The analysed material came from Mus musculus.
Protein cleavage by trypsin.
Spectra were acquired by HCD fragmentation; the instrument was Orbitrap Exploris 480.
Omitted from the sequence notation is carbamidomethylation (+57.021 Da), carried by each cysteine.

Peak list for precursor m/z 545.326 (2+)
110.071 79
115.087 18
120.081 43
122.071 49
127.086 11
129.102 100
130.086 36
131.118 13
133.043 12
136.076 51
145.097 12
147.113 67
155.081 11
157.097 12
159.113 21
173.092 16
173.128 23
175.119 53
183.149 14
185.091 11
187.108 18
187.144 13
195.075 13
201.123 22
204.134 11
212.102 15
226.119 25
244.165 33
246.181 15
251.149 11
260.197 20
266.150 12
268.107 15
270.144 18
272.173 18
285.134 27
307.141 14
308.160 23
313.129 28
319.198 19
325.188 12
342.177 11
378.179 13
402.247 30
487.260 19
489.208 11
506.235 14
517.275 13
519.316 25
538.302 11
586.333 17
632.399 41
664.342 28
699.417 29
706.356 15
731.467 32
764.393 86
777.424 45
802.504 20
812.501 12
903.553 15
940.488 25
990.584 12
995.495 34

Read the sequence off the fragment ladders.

The precursor ion (m/z 545.326, charge 2+) has a neutral mass of 1088.637 Da.

y ions, from the C-terminus, starting at water plus a proton (19.018):
y1 147.113: +128.095 = K
y3 319.198: +172.085 = maybe A + T; order not shown
y5 519.316: +200.118 = maybe L/I + S, or T + V; order not shown
y6 632.399: +113.083 = L/I
y7 731.467: +99.068 = V
y8 802.504: +71.037 = A
y9 903.553: +101.049 = T
y10 990.584: +87.031 = S
Delta (MH+ - last y): 99.06 = V

From these steps alone: VSTAVL(200.118 Da)(172.085 Da)K. L = Leu or Ile.

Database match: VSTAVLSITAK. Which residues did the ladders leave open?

The gap of 200.118 is SI, calculated 200.116.
The gap of 172.085 is TA, calculated 172.085.
The peptide's calculated mass is 1088.644 Da.

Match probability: 0.99
Peak annotations:
147.113,y(1)
319.198,y(3)
519.316,y(5)
632.399,y(6)
731.467,y(7)
802.504,y(8)
903.553,y(9)
990.584,y(10)
187.108,b(2)
129.102,y(1)-18
130.086,y(1)-17
201.123,y(2)-17
270.144,b(3)-18
159.113,a(2)